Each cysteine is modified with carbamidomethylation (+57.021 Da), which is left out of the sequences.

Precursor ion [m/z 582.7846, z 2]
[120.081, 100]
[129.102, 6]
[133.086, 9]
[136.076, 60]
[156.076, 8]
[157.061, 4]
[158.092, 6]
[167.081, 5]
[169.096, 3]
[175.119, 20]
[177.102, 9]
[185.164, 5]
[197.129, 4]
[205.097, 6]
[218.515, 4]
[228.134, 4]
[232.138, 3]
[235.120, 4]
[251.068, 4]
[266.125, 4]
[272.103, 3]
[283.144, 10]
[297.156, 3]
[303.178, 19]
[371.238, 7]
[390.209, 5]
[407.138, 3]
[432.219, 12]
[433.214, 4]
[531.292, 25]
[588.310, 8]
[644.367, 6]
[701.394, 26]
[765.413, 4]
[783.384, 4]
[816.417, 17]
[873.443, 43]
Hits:
#1 SGFGDGLVEAGR - very strong, 99%
Modified residues: none
Chemical formula: C49H77N15O18
Precursor error: -2.1 ppm
Cleavages seen: 9 of 11
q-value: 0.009
Protein match: Transketolase (tktC, A0A918Q496)
Precursor neutral mass: 1163.555 Da
Order taken from the database: S1-F3
Peak annotations:
mz,ion
120.08,Imm-F
873.44,y9
701.39,y7
531.29,y5
175.12,y1
303.18,y3
816.42,y8
432.22,y4
177.10,internal GF-CO
644.37,y6
158.09,y1-NH3
205.10,internal GF
232.14,y2

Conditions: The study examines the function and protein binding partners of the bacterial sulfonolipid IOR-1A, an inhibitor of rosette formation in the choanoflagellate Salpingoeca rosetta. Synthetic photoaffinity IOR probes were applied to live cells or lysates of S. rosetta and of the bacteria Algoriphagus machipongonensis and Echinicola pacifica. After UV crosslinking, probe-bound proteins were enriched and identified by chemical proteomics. enzyme=trypsin.